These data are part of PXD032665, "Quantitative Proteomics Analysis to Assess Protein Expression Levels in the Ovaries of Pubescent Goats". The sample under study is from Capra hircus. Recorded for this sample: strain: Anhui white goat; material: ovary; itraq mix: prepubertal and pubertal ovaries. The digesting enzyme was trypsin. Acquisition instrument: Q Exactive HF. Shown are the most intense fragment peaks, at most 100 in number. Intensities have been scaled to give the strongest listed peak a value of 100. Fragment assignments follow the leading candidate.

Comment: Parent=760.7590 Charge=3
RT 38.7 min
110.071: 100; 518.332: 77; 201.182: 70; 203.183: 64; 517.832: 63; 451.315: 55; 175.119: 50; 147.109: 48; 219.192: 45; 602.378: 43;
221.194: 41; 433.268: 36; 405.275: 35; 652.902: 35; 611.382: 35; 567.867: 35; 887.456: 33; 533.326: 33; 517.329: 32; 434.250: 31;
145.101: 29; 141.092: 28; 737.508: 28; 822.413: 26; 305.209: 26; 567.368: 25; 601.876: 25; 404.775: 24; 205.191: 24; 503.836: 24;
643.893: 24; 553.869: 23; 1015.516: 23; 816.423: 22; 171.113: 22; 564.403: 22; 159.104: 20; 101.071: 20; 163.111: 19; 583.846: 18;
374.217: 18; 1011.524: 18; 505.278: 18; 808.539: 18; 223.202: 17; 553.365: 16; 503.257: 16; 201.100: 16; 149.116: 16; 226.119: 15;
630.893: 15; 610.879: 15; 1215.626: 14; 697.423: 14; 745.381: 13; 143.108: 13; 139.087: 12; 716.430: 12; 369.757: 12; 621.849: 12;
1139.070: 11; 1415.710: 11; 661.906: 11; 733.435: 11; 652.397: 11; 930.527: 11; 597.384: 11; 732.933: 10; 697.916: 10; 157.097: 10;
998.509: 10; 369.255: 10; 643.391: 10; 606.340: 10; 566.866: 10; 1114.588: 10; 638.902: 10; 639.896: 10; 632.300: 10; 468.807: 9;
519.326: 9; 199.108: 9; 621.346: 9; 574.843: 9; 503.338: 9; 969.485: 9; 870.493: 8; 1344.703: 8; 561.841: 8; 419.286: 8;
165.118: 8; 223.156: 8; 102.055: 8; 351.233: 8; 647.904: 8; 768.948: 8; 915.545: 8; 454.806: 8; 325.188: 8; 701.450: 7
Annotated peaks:
m/z 175.119: y1 +R
m/z 374.217: y3 +AQ
m/z 503.257: y4 +E
m/z 632.300: y5 +E
m/z 745.381: y6 +L
m/z 816.423: y7 +A
m/z 887.456: y8 +A
m/z 1015.516: y9 +Q
m/z 1114.588: y10 +V
m/z 1215.626: y11 +T
m/z 1415.710: y13 +AE
m/z 433.268: b1 +[iTRAQ8plex]-Q
m/z 468.807: b3^2 +K[iTRAQ8plex]A
m/z 533.326: b4^2 +E
m/z 583.846: b5^2 +T
m/z 697.423: b7^2 +VQ
m/z 732.933: b8^2 +A
m/z 998.509: y9-NH3
m/z 574.843: b5-H2O^2
m/z 405.275: a1
m/z 101.071: imm Q
m/z 102.055: imm E
m/z 733.435: b8^2 13C
Candidate: [iTRAQ8plex]-QK[iTRAQ8plex]AETVQAALEEAQR
P(correct): 0.99
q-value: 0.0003
Measured neutral mass: 2279.255 Da
Stretches of unproven order: A13-Q14